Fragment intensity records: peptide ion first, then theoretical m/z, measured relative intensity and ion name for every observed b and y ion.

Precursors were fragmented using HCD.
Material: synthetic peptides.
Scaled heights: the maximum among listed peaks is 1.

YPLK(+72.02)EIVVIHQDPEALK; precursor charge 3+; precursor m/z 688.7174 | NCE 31
147.113 (0.78) <y1+>; 260.197 (0.15) <y2+>; 261.123 (0.30) <b2+>; 331.234 (0.24) <y3+>; 352.187 (0.02) <b5++>; 374.207 (0.21) <b3+>; 408.729 (0.03) <b6++>; 460.277 (0.04) <y4+>; 469.241 (0.48) <y8++>; 525.783 (0.26) <y9++>
557.329 (1.00) <y5+>; 574.324 (0.22) <b4+>; 575.317 (0.27) <y10++>; 624.851 (0.04) <y11++>; 632.869 (0.09) <b10++>; 672.356 (0.40) <y6+>; 681.393 (0.06) <y12++>; 696.898 (0.01) <b11++>; 703.366 (0.18) <b5+>; 745.914 (0.18) <y13++>
754.411 (0.33) <b12++>; 800.415 (0.30) <y7+>; 816.450 (0.24) <b6+>; 845.972 (0.24) <y14++>; 867.459 (0.23) <b14++>; 902.514 (0.24) <y15++>; 902.978 (0.06) <b15++>; 915.519 (0.19) <b7+>; 937.474 (0.47) <y8+>; 951.041 (0.07) <y16++>
1014.587 (0.25) <b8+>; 1050.558 (0.33) <y9+>; 1149.626 (0.23) <y10+>; 1248.695 (0.12) <y11+>; 1264.730 (0.03) <b10+>; 1361.779 (0.05) <y12+>; 1490.821 (0.09) <y13+>; 1507.816 (0.02) <b12+>; 1604.868 (0.02) <b13+>

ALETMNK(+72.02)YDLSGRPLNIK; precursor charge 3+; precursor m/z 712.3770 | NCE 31
147.113 (0.45) <y1+>; 185.128 (1.00) <b2+>; 244.166 (0.27) <y4++>; 260.197 (0.11) <y2+>; 314.171 (0.21) <b3+>; 374.240 (0.06) <y3+>; 415.219 (0.17) <b4+>; 499.311 (0.23) <y9++>; 556.825 (0.07) <y10++>; 584.377 (0.25) <y5+>
638.356 (0.45) <y11++>; 660.302 (0.03) <b6+>; 738.414 (0.24) <y12++>; 795.436 (0.55) <y13++>; 797.499 (0.19) <y7+>; 860.956 (0.10) <y14++>; 881.446 (0.02) <b15++>; 884.531 (0.26) <y8+>; 911.480 (0.37) <y15++>; 938.467 (0.07) <b16++>
976.001 (0.11) <y16++>; 997.615 (0.10) <y9+>; 1032.543 (0.10) <y17++>; 1112.642 (0.16) <y10+>; 1275.706 (0.19) <y11+>; 1475.822 (0.03) <y12+>; 1589.865 (0.01) <y13+>

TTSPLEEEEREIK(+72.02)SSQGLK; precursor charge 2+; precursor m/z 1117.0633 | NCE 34
147.113 (0.90) <y1+>; 317.218 (1.00) <y3+>; 445.277 (0.43) <y4+>; 532.309 (0.77) <y5+>; 619.341 (0.51) <y6+>; 819.457 (0.35) <y7+>; 972.500 (0.74) <y16++>; 1016.016 (0.48) <y17++>; 1301.586 (0.41) <b11+>; 1604.813 (0.37) <y13+>
1614.786 (0.42) <b13+>; 1788.850 (0.35) <b15+>

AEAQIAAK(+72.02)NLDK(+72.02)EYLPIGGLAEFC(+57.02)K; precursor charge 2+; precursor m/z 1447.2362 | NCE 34
201.087 (0.20) <b2+>; 272.124 (0.13) <b3+>; 400.183 (0.19) <b4+>; 513.267 (0.06) <b5+>; 584.304 (0.09) <b6+>; 855.457 (0.08) <b8+>; 881.419 (0.08) <y8+>; 1120.069 (1.00) <y18++>

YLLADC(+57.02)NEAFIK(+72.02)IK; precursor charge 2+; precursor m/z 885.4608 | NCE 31
147.113 (0.35) <y1+>; 260.197 (0.17) <y2+>; 277.155 (1.00) <b2+>; 390.239 (0.30) <b3+>; 460.313 (0.41) <y3+>; 573.397 (0.16) <y4+>; 576.303 (0.04) <b5+>; 720.465 (0.16) <y5+>; 736.333 (0.05) <b6+>; 755.866 (0.03) <b12++>
791.503 (0.16) <y6+>; 850.376 (0.01) <b7+>; 920.545 (0.08) <y7+>; 1034.588 (0.09) <y8+>

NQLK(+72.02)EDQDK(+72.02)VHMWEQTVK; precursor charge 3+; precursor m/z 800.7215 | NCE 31
147.113 (0.36) <y1+>; 243.109 (1.00) <b2+>; 246.181 (0.08) <y2+>; 347.229 (0.17) <y3+>; 356.193 (0.40) <b3+>; 475.287 (0.05) <y4+>; 529.758 (0.07) <y8++>; 556.309 (0.05) <b4+>; 604.330 (0.05) <y5+>; 679.350 (0.02) <y10++>
685.352 (0.03) <b5+>; 736.864 (0.01) <y11++>; 790.409 (0.19) <y6+>; 800.893 (0.90) <y12++>; 921.450 (0.15) <y7+>; 922.928 (0.29) <y14++>; 928.437 (0.01) <b7+>; 1022.986 (0.17) <y15++>; 1043.464 (0.01) <b8+>; 1058.509 (0.38) <y8+>
1079.528 (0.09) <y16++>; 1157.577 (0.07) <y9+>; 1479.707 (0.01) <b11+>; 1715.806 (0.02) <y13+>

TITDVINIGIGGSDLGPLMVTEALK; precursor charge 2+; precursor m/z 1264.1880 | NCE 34
147.113 (0.15) <y1+>; 215.139 (1.00) <b2+>; 260.197 (0.16) <y2+>; 316.187 (0.17) <b3+>; 331.234 (0.17) <y3+>; 431.214 (0.88) <b4+>; 460.277 (0.22) <y4+>; 530.282 (0.57) <b5+>; 561.324 (0.54) <y5+>; 643.366 (0.16) <b6+>
660.393 (0.37) <y6+>; 757.409 (0.15) <b7+>; 791.433 (0.31) <y7+>; 870.493 (0.12) <b8+>; 1001.570 (0.36) <y9+>; 1058.591 (0.58) <y10+>; 1171.676 (0.34) <y11+>; 1286.702 (0.08) <y12+>; 1373.734 (0.08) <y13+>; 1430.756 (0.13) <y14+>
1487.777 (0.56) <y15+>; 1600.861 (0.10) <y16+>; 1657.883 (0.41) <y17+>; 1770.967 (0.05) <y18+>; 1885.010 (0.07) <y19+>

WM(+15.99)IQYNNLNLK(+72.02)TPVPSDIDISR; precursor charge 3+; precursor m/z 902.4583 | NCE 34
175.119 (0.18) <y1+>; 262.151 (0.03) <y2+>; 302.177 (0.08) <y5++>; 334.122 (0.12) <b2+>; 375.235 (0.18) <y3+>; 447.206 (0.06) <b3+>; 451.733 (0.12) <y8++>; 490.262 (0.02) <y4+>; 575.265 (0.05) <b4+>; 603.346 (0.17) <y5+>
718.373 (0.04) <y6+>; 738.328 (0.03) <b5+>; 805.405 (0.08) <y7+>; 852.371 (0.05) <b6+>; 902.458 (1.00) <y8+>; 902.459 (1.00) <b14++>; 966.414 (0.03) <b7+>; 1001.526 (0.03) <y9+>; 1079.498 (0.04) <b8+>; 1098.579 (0.80) <y10+>
1193.541 (0.03) <b9+>; 1199.627 (0.20) <y11+>; 1306.625 (0.07) <b10+>; 1399.743 (0.07) <y12+>